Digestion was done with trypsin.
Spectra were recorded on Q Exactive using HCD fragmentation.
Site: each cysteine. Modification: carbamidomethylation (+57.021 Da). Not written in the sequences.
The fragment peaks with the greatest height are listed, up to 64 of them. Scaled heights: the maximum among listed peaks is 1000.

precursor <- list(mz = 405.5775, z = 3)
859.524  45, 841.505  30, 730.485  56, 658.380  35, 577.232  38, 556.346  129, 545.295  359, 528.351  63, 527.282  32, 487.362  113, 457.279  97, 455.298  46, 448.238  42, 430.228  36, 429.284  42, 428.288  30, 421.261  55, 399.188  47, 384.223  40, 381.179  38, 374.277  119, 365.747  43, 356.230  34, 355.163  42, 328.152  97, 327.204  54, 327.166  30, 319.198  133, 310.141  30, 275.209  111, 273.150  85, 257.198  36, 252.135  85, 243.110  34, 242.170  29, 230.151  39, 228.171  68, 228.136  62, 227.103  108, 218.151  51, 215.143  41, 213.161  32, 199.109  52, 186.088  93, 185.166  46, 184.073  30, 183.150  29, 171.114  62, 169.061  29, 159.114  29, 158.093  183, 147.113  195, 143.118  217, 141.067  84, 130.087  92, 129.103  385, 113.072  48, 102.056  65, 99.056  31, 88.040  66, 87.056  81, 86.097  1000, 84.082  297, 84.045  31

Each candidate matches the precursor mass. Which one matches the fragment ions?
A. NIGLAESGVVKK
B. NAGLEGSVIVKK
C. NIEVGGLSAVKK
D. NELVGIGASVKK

B.

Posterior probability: 0.99
Peaks accounted for: y1 147.11 | y2 275.21 | y3 374.28 | y4 487.36 | y7 730.49 | y7^2 365.75 | y8 859.52 | b2 186.09 | b3 243.11 | y1-H2O 129.10 | y1-NH3 130.09 | y2-H2O 257.20 | y8-H2O^2 421.26 | b2-NH3 169.06 | a1 87.06 | a2 158.09 | imm(E-H2O) 84.05 | imm(K-NH3) 84.08 | imm(L/I) 86.10 | imm(E) 102.06
Probably mixed in: TKGGIVLPETAK, charge 3, m/z 405.24; its peaks: y2 218.15 | b2 230.15 | y3 319.20 | y4 448.24 | b5 457.28 | y5 545.30 | b6 556.35 | y6 658.38